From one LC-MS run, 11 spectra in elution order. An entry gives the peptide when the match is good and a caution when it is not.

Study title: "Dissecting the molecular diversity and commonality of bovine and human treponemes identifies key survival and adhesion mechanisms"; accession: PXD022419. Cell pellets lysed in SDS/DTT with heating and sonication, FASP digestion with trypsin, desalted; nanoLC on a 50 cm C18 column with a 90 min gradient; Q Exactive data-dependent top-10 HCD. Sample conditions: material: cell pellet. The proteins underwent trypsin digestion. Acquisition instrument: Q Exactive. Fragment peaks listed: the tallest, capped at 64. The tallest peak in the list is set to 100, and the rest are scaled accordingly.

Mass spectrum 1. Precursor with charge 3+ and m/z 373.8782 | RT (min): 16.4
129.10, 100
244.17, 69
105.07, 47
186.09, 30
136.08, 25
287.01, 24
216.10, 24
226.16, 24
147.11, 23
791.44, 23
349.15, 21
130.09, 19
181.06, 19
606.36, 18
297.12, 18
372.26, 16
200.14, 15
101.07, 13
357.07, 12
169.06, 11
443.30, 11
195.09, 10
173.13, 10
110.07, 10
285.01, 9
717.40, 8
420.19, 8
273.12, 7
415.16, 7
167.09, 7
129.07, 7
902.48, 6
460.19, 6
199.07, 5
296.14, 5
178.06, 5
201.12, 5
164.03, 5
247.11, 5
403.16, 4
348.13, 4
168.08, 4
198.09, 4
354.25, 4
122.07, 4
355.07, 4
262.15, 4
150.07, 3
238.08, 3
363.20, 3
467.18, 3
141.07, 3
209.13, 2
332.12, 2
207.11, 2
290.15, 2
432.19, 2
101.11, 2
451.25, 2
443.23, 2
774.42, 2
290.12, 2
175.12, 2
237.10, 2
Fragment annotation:
y1 147.11
y2 244.17
y3 372.26
y4 443.30
y5 606.36
y7 791.44
b2 201.12
y1-H2O 129.10
y1-NH3 130.09
y2-H2O 226.16
y3-H2O 354.25
y6-NH3 717.40
y7-NH3 774.42
y8-NH3 902.48
a2 173.13
internal-SQG 273.12
internal-GQY 349.15
internal-YAK 363.20
internal-GQYA 420.19
Q immonium 101.07
K immonium 101.11
Y immonium 136.08
Peptide: ISQGQYAKPK (99%)
Error: +3.9 ppm; Cleavages seen: 7 of 9

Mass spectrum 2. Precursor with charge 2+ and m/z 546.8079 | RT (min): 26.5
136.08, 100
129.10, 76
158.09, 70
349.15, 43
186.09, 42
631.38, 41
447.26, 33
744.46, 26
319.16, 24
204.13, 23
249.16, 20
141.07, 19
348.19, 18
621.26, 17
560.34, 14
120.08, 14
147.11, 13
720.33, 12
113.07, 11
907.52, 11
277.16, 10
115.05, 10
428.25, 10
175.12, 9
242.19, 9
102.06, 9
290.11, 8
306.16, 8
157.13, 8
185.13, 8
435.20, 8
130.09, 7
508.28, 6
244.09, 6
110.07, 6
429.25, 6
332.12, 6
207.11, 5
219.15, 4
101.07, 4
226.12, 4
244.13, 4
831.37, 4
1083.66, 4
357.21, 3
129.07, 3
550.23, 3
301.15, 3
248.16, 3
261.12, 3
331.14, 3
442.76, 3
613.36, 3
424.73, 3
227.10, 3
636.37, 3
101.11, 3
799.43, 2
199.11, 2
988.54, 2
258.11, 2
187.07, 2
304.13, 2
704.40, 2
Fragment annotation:
y1 147.11
y2 204.13
y3 319.16
y4 447.26
y5 560.34
y6 631.38
y7 744.46
y8 907.52
b2 186.09
b3 349.15
y1-H2O 129.10
y1-NH3 130.09
y3-H2O 301.15
y4-H2O 429.25
y6-H2O 613.36
b3-H2O 331.14
b3-NH3 332.12
a2 158.09
internal-IA-CO 157.13
internal-IA 185.13
internal-IK 242.19
internal-KD 244.13
internal-YI-CO 249.16
internal-YI 277.16
internal-AYI 348.19
internal-IKD 357.21
internal-AIKD 428.25
K immonium 101.11
Y immonium 136.08
Peptide: NAYIAIKDGK (95%)
Error: +3.4 ppm; Cleavages seen: 8 of 9
Likely co-fragmented peptide: GGEQVADEMR [z=2] - b2 115.05, y1 175.12, b3 244.09, y2 306.16, y3 435.20, y4 550.23, y5 621.26, y6 720.33

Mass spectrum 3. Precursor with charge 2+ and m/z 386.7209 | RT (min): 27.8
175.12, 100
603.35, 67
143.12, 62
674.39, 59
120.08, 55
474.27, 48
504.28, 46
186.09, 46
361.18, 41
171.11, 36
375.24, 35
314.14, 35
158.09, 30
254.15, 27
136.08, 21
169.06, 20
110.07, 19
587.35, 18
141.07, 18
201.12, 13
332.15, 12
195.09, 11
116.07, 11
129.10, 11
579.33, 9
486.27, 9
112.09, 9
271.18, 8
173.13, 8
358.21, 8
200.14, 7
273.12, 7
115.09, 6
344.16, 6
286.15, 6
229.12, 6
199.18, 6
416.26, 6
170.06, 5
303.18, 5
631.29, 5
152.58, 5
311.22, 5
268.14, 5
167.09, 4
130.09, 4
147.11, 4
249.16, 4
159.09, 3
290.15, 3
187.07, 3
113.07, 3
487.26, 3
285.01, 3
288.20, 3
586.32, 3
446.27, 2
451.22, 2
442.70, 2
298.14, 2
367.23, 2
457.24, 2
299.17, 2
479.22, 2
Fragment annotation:
y1 175.12
y2 290.15
y3 361.18
y4 474.27
y5 587.35
b2 186.09
b3 299.17
y2-NH3 273.12
y3-NH3 344.16
y4-NH3 457.24
b2-NH3 169.06
a2 158.09
a3 271.18
R-NH3 immonium 112.09
Peptide: ANILADR (95%)
Error: +4.3 ppm; Cleavages seen: 5 of 6

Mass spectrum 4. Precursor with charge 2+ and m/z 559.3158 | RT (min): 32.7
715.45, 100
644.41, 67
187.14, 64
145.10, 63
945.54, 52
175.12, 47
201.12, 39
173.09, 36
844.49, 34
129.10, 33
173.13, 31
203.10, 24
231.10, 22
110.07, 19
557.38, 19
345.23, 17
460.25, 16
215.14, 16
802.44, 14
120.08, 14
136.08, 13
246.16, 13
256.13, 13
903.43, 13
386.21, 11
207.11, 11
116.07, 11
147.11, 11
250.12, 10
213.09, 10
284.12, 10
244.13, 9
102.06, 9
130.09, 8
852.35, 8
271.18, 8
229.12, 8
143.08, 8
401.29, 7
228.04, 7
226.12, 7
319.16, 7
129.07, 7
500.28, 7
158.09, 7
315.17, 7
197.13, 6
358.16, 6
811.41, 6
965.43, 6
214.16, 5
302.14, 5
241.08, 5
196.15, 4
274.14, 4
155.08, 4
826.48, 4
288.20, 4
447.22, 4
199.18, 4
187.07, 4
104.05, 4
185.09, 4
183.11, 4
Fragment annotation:
y1 175.12
y2 288.20
y3 401.29
y5 557.38
y6 644.41
y7 715.45
y8 844.49
y9 945.54
b2 173.09
b3 274.14
y1-NH3 158.09
y2-NH3 271.18
y8-H2O 826.48
b2-H2O 155.08
b3-H2O 256.13
a2 145.10
internal-TE-CO 203.10
internal-TE-H2O 213.09
internal-SGV-H2O 226.12
internal-TE 231.10
internal-SGV 244.13
internal-ATE-H2O 284.12
internal-ATE 302.14
internal-ASGV 315.17
E immonium 102.06
Peptide: TATEASGVIIR (99%)
Error: +2.8 ppm; Cleavages seen: 8 of 10

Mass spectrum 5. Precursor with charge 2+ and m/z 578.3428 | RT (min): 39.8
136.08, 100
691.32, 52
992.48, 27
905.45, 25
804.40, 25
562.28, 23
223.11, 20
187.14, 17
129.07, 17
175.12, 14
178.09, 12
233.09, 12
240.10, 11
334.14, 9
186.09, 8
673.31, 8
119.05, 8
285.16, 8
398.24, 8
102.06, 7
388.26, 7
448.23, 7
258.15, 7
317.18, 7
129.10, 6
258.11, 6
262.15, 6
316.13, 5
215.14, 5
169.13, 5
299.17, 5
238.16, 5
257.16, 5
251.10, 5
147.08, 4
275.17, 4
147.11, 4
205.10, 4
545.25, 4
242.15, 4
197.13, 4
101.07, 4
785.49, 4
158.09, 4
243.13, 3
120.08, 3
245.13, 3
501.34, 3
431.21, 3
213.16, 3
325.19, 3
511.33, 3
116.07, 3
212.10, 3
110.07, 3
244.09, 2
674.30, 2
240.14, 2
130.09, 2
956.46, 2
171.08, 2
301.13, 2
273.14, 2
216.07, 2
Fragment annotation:
y1 147.11
y2 275.17
y3 388.26
y4 501.34
y7 785.49
b2 258.11
y1-H2O 129.10
y1-NH3 130.09
y2-H2O 257.16
y2-NH3 258.15
b2-H2O 240.10
a1 102.06
Q immonium 101.07
Peptide: EQIGQVIIQK (90%)
Error: +4.4 ppm; Cleavages seen: 6 of 9
Likely co-fragmented peptide: YSTIENWSR [z=2] - y1 175.12, b2 251.10, y2 262.15, y3 448.23, y4 562.28, y5 691.32, y6 804.40, y7 905.45, y8 992.48

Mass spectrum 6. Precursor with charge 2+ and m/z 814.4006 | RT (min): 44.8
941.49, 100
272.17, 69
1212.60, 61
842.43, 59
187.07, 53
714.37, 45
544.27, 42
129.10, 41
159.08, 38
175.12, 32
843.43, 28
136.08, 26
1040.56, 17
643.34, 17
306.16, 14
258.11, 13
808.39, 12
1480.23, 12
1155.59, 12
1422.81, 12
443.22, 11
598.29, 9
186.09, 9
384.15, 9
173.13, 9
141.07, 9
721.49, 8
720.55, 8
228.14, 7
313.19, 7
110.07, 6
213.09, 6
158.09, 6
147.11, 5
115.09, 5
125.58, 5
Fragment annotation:
y1 175.12
y2 306.16
y3 443.22
y4 544.27
y5 643.34
y6 714.37
y7 842.43
y8 941.49
y9 1040.56
y10 1155.59
y11 1212.60
b2 187.07
b3 258.11
y1-NH3 158.09
y11-NH3^2 598.29
a2 159.08
internal-VQ 228.14
H immonium 110.07
Peptide: GEAGTGDVVQAVTHMR (99%)
Error: +5.1 ppm; Cleavages seen: 13 of 15

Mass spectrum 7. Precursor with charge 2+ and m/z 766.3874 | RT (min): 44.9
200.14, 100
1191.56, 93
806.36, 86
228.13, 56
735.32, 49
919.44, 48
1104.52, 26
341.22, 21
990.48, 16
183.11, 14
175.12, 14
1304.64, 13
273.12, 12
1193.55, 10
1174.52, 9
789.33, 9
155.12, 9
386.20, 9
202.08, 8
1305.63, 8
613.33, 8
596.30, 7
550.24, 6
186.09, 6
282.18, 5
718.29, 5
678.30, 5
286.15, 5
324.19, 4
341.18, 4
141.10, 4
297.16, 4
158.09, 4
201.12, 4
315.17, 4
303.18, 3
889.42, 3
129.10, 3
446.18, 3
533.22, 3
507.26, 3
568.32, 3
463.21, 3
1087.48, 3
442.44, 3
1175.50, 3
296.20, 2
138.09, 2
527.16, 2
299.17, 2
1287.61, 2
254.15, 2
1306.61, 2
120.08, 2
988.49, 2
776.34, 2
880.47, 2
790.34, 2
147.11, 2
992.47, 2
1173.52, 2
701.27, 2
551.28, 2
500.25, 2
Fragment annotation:
y1 175.12
y2 303.18
y3 463.21
y4 550.24
y5 678.30
y6 735.32
y7 806.36
y8 919.44
y9 990.48
y10 1104.52
y11 1191.56
y12 1304.64
b2 228.13
b3 341.22
b6 613.33
y1-NH3 158.09
y2-NH3 286.15
y3-NH3 446.18
y4-NH3 533.22
y6-NH3 718.29
y7-NH3 789.33
y11-NH3 1174.52
y12-NH3 1287.61
b3-NH3 324.19
b6-NH3 596.30
a2 200.14
internal-IS-H2O 183.11
internal-NA 186.09
internal-IS 201.12
internal-SN 202.08
internal-SNA 273.12
internal-ISN-H2O 297.16
internal-NAI 299.17
internal-ISN 315.17
internal-ISNA 386.20
Peptide: NLISNAIAGQSC(cam)QR (99%)
Error: +1.9 ppm; Cleavages seen: 12 of 13

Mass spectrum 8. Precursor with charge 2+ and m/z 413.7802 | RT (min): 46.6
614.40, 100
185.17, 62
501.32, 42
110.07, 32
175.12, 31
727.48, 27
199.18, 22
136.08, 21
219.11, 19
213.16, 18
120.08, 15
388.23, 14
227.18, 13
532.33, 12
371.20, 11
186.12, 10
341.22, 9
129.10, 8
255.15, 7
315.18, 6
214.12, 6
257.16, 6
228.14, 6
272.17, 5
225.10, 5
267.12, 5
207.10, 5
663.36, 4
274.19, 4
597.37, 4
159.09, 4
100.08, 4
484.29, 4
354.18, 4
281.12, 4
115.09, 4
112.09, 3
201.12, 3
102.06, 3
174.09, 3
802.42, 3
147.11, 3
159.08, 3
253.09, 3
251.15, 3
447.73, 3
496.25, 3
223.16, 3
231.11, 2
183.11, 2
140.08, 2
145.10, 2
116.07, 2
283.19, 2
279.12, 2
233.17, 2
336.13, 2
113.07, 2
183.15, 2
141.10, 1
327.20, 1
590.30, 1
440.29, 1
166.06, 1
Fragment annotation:
y1 175.12
y2 274.19
y3 388.23
y4 501.32
y5 614.40
y6 727.48
b2 213.16
y2-NH3 257.16
y3-NH3 371.20
y4-NH3 484.29
y5-NH3 597.37
a2 185.17
internal-NV-CO 186.12
internal-LL-CO 199.18
internal-NV 214.12
internal-LL 227.18
internal-LN 228.14
internal-LNV 327.20
internal-LLN 341.22
internal-LLNV 440.29
R-NH3 immonium 112.09
Peptide: VLLLNVR (99%)
Error: +2.7 ppm; Cleavages seen: 6 of 6

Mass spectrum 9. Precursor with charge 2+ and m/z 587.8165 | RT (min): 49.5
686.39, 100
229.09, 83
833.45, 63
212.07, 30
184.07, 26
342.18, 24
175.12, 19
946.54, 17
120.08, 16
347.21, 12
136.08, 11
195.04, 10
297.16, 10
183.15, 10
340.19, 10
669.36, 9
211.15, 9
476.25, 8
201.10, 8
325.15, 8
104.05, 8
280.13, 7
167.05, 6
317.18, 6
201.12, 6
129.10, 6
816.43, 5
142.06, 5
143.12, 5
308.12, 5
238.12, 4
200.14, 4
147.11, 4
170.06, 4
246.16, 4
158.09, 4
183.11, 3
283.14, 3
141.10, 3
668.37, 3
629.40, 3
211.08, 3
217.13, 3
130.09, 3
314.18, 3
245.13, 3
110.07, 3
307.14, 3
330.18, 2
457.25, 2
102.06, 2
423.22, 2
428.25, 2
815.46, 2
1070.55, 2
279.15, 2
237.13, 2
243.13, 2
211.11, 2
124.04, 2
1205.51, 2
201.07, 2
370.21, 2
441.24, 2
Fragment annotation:
y1 175.12
y2 246.16
y3 347.21
y4 476.25
y6 686.39
y7 833.45
y8 946.54
b2 229.09
b3 342.18
y1-NH3 158.09
y3-NH3 330.18
y6-H2O 668.37
y6-NH3 669.36
y7-NH3 816.43
b2-H2O 211.08
b2-NH3 212.07
b3-NH3 325.15
a2 201.10
a3 314.18
internal-PL-CO 183.15
internal-PL 211.15
internal-FP-CO 217.13
internal-LE 243.13
internal-FP 245.13
internal-PLE 340.19
internal-PLET 441.24
E immonium 102.06
F immonium 120.08
Peptide: NNIFPLETAR (99%)
Error: +3.6 ppm; Cleavages seen: 7 of 9

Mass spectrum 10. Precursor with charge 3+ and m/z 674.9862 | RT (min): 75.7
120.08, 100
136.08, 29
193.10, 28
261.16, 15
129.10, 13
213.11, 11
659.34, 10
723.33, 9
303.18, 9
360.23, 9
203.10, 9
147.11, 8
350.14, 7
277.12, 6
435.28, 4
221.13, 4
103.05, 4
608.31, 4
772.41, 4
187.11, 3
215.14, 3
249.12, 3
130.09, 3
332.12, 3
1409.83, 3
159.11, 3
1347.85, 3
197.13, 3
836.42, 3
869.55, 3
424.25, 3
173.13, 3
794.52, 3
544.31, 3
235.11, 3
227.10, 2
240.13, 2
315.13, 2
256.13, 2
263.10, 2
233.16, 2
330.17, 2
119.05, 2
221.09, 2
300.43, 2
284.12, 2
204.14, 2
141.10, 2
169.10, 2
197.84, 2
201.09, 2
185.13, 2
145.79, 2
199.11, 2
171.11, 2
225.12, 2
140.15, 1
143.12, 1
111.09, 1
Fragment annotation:
y1 147.11
y2 204.14
y3 261.16
y4 360.23
y6 608.31
y7 723.33
y8 836.42
b2 221.09
y1-H2O 129.10
y1-NH3 130.09
y2-NH3 187.11
y6-CH4SO 544.31
y7-CH4SO 659.34
a2 193.10
internal-FD-CO 235.11
internal-FE-CO 249.12
internal-FD 263.10
internal-FE 277.12
internal-LDT 330.17
internal-FDS-H2O 332.12
internal-FDS 350.14
F immonium 120.08
Y immonium 136.08
Peptide: GYFDSVELFELDTM(ox)VGGK (90%)
Error: +3.7 ppm; Cleavages seen: 8 of 17

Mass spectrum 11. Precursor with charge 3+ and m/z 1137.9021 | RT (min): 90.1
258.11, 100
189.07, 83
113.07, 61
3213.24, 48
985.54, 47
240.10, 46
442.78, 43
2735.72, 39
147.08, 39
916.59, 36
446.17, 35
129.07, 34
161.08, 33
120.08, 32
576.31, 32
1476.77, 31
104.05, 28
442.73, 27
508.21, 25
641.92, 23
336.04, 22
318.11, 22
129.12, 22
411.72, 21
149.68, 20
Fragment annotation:
y4 576.31
y8 985.54
y12 1476.77
b2 189.07
b3 318.11
b4 446.17
a2 161.08
M immonium 104.05
F immonium 120.08
Peptide: GMEQISDSAFIETIVSQVFTENPQAIKDWK (60%)